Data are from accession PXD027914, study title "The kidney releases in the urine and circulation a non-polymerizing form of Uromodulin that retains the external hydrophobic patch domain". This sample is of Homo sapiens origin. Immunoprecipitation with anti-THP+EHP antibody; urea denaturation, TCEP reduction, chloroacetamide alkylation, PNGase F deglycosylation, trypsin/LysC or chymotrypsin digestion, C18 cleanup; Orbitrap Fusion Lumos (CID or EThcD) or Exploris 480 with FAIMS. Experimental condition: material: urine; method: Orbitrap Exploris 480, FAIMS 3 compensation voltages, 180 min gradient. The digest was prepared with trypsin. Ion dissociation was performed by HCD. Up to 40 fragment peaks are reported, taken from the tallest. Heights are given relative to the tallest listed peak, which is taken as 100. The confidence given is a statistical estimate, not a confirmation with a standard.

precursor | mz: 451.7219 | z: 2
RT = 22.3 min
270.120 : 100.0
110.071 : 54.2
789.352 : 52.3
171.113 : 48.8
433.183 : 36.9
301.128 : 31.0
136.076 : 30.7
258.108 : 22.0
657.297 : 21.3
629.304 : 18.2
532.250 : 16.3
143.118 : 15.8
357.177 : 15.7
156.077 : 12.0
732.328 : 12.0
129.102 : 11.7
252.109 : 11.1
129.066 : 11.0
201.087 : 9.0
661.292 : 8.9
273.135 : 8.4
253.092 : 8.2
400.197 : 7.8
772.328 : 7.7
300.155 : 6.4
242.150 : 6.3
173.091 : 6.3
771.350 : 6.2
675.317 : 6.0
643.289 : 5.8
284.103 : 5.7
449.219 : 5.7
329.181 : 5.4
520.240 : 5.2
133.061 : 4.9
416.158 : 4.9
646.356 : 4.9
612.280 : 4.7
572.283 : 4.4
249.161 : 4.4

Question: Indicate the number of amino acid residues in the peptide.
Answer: It contains 8 residues.

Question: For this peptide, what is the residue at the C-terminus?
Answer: Asparagine, N.

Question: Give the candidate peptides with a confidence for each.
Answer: IGAEVYHN, high, 99%

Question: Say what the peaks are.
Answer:
110.071	imm. H
129.066	int(GA)
133.061	y1
136.076	imm. Y
143.118	a2
171.113	b2
173.091	int(AE-CO)
201.087	int(AE)
242.150	b3
252.109	y2-H2O
253.092	y2-NH3
258.108	int(GAE)
270.120	y2
273.135	int(YH-CO)
300.155	int(AEV)
301.128	int(YH)
357.177	int(GAEV)
400.197	int(VYH)
416.158	y3-NH3
433.183	y3
532.250	y4
643.289	y5-H2O
661.292	y5
732.328	y6
772.328	y7-NH3
789.352	y7

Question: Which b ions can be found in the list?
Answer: b2 and b3.

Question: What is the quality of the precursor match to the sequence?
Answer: A theoretical m/z of 451.7220 puts the error at -0.1 ppm.

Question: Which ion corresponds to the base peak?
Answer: The m/z 270.120 peak is y2, meaning the last 2 residues (HN), charge 1+.